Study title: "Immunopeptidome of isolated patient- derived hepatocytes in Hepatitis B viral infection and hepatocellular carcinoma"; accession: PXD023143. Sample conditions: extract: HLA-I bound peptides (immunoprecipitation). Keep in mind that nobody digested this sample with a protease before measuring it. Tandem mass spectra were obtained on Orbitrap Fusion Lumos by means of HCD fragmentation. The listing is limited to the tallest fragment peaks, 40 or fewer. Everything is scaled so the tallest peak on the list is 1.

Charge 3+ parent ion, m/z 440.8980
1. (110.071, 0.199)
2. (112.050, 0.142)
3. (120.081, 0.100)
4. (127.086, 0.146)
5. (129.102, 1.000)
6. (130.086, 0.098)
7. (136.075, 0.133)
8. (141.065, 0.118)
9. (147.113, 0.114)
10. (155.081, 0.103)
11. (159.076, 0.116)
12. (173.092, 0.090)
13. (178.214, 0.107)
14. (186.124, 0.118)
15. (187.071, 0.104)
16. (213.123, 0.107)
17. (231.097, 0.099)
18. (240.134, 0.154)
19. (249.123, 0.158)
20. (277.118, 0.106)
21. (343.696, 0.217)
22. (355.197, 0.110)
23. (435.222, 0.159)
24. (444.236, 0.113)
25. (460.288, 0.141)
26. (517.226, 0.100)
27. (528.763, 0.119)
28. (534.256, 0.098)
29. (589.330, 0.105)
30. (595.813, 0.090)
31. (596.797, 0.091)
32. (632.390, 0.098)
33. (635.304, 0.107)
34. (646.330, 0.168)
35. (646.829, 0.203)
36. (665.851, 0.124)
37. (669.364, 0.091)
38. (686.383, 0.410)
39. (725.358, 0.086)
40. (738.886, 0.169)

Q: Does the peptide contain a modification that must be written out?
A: No, there is none to report.

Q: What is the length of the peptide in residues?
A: It contains 11 residues.

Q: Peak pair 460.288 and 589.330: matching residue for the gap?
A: The difference is 129.042, which corresponds to glutamate (E), residue mass 129.043.

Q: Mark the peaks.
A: y(1) = 147.113, y(4) = 460.288, y(5) = 589.330, y(6) = 686.383, y(6)++ = 343.696, y(10)++ = 596.797, b(4) = 534.256, b(5) = 635.304, y(1)-H2O = 129.102, y(1)-NH3 = 130.086, b(2)-H2O = 240.134, b(4)-NH3 = 517.226, parent-NH3+++ = 435.222, internal-PEK = 355.197, imm F = 120.081

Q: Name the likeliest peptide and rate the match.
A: KEFETPEKANK
Certainty: 0.99
Also possible: none in contention

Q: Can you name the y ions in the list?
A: y1, y4, y5, y6 and y10.

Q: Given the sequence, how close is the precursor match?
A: The m/z calculates to 440.8980, so the error is 0.0 ppm.

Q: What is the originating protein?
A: Nucleolar protein 58 (NOP58, Q9Y2X3), residues 30 to 40.

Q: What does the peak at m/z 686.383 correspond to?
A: The peak at m/z 686.383 belongs to y(6), i.e. the last 6 residues (PEKANK), charge 1+.